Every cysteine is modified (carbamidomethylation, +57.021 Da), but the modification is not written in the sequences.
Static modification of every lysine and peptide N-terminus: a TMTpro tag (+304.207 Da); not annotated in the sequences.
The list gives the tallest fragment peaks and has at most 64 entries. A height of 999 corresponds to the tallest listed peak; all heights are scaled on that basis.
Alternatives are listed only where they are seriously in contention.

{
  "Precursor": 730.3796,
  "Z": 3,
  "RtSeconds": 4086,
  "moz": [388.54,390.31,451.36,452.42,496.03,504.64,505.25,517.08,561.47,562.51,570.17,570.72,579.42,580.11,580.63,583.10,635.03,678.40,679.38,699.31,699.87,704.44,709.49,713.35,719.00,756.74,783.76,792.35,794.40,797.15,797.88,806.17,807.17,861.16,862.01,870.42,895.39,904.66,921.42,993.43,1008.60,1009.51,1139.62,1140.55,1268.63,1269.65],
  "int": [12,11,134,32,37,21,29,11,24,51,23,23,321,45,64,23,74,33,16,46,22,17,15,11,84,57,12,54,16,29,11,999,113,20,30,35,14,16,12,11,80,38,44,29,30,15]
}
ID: SGTEDTLMEENVQK, probability 99%
Mods: only the fixed ones
Monoisotopic mass: 2188.1179 Da
From protein: Secretagogin (Scgn, Q91WD9)
Protein positions: 48-61
Taxon: Mus musculus
Measured neutral mass: 2188.117 Da
Identified fragments: 806.17 is b12²⁺ | 579.42 is y2 | 451.36 is y1 | 1008.60 is b7 | 635.03 is b9²⁺ | 699.31 is b10²⁺ | 1139.62 is b8 | 1009.51 is b7 isotope | 678.40 is y3 | 452.42 is y1 isotope | 862.01 is y12-H2O²⁺ | 1268.63 is b9 | 1140.55 is b8 isotope | 794.40 is b5 | 1269.65 is b9 isotope

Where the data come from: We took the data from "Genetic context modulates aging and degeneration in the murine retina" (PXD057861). Organism of origin: Mus musculus. Enzyme used for proteolysis: trypsin. The instrument in this experiment was Orbitrap Eclipse; ions were fragmented by CID. Fragments were measured at unit resolution, so match them within 0.5 m/z.